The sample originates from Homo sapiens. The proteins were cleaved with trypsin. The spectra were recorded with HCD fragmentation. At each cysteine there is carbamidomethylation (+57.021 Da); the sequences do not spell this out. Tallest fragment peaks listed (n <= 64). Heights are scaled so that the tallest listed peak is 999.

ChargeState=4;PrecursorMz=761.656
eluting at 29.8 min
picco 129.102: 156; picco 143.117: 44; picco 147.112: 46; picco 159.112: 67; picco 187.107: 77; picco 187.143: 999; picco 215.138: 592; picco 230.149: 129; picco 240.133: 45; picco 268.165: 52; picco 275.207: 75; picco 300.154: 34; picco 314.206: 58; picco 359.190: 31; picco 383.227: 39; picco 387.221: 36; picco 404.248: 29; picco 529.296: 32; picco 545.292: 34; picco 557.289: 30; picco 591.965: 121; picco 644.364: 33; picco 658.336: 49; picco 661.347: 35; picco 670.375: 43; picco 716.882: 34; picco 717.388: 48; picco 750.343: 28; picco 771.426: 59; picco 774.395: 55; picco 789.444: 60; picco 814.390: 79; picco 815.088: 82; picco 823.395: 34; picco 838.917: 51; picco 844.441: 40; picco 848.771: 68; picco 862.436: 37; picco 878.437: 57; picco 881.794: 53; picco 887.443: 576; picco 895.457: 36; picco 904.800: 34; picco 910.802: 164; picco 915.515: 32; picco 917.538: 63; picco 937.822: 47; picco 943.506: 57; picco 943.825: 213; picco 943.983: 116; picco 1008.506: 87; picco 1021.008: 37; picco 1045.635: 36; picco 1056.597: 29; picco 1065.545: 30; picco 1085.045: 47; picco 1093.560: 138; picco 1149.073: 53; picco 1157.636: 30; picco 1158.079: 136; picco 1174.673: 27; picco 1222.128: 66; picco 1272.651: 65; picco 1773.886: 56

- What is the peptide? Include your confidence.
  TLVSVTKEGLELPEDEEEKKKQEEKK, high

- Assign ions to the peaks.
    129.10 y1-H2O+
  147.11 y1+
  159.11 int VS-CO
  187.11 int VS
  187.14 a2+
  215.14 b2+
  230.15 int TK
  275.21 y2+
  300.15 int EGL
  314.21 b3+
  359.19 int TKE
  383.23 b4-H2O+
  387.22 y3-NH3+
  404.25 y3+
  591.97 y14+++
  661.35 y5+
  716.88 y11++
  717.39 y11++ 13C
  771.43 y6-H2O+
  774.40 y12++
  789.44 y6+
  815.09 y20+++
  838.92 y13++
  848.77 y21+++
  862.44 b16-NH3++
  878.44 y14-H2O++
  881.79 y22+++
  887.44 y14++
  910.80 y23+++
  915.52 b9+
  917.54 y7+
  943.83 y24+++
  943.98 y15++
  1008.51 y16++
  1045.64 y8+
  1085.05 y18-NH3++
  1093.56 y18++
  1149.07 y19-H2O++
  1157.64 b11+
  1158.08 y19++
  1174.67 y9+
  1222.13 y20++
  1272.65 y21++
  1773.89 y14+

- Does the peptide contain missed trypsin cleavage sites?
  5 left uncut: after K7, K19, K20, K21 and K25.

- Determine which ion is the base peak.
  Ion: a2+. m/z: 187.143. Corresponds to the first 2 residues (TL), charge 1+, minus CO.

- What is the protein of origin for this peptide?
  Heat shock protein HSP 90-alpha (HSP90AA1, P07900), residues 540 to 565.